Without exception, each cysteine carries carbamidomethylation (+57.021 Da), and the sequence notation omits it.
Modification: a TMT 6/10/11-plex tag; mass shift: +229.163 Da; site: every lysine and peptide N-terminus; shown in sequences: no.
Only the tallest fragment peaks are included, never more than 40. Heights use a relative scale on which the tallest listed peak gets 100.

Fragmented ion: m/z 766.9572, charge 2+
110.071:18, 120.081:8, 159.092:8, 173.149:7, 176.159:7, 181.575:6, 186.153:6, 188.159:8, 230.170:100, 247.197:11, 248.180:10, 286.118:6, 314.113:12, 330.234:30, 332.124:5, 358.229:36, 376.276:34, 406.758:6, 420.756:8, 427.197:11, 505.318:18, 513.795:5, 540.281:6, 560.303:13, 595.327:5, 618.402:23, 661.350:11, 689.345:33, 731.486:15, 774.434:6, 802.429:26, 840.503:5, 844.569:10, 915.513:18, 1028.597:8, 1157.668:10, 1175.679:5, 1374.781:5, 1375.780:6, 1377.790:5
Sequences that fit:
  QW(+15.99)ELLLEK (confidence 90%)
Mods: oxidation on W2; Formula: C66[13C]8H119N13[15N]2O19; Mass error: -1.1 ppm; Bonds covered: 7 of 7; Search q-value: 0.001; Protein: Spectrin alpha chain, non-erythrocytic 1 (Sptan1, P16546); Position in protein: 130-137
Fragment ions:
| m/z | ion |
|---|---|
| 376.28 | y1 |
| 505.32 | y2 |
| 618.40 | y3 |
| 731.49 | y4 |
| 844.57 | y5 |
| 1175.68 | y7 |
| 358.23 | b1 |
| 560.30 | b2 |
| 689.35 | b3 |
| 802.43 | b4 |
| 915.51 | b5 |
| 1028.60 | b6 |
| 1157.67 | y7-H2O |
| 330.23 | a1 |
| 661.35 | a3 |
| 774.43 | a4 |
| 314.11 | internal-W(+15.99)E-H2O |
| 332.12 | internal-W(+15.99)E |
| 159.09 | imm(W) |
| 230.17 | tag ion |

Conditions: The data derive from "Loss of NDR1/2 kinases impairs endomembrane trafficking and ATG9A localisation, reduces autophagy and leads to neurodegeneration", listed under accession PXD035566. The sample was sourced from Mus musculus. Sample details: strain: C57BL/6J background; material: hippocampus; time: postnatal day 20; extract: total proteome (phospho-enrichment flow-through), high-pH reversed-phase fraction; tmt mix: 5 control and 5 Ndr1/2 double knockout hippocampi; fraction: high-pH fraction 4. Proteolysis: trypsin. The measurements used Orbitrap Eclipse as the mass spectrometer and HCD for fragmentation.